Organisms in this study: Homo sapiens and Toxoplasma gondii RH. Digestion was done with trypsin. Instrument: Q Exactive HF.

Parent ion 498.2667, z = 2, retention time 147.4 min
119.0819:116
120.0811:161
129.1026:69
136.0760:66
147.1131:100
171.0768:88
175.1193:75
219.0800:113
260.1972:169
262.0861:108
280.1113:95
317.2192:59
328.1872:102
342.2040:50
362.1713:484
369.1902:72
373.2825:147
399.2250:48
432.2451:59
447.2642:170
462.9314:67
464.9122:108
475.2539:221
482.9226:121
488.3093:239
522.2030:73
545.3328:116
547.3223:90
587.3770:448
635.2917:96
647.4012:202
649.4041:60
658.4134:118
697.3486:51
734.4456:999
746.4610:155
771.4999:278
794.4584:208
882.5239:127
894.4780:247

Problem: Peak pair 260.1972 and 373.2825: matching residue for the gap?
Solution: A residue mass of 113.0841, that of leucine or isoleucine (L/I), matches the observed gap of 113.0853.

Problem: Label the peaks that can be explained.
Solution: F immonium = 120.0811, y1-H2O = 129.1026, y1 = 147.1131, y2 = 260.1972, b2 = 262.0861, internal VDL = 328.1872, internal DLL = 342.2040, internal FVD = 362.1713, y3 = 373.2825, internal FVDL = 475.2539, y4 = 488.3093, internal C(+57.02)FVD = 522.2030, y5 = 587.3770, y6 = 734.4456, y7 = 894.4780

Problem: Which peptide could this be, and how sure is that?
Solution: TC(+57.02)FVDLLK
Reliability: 99%
Lower-ranked matches: none close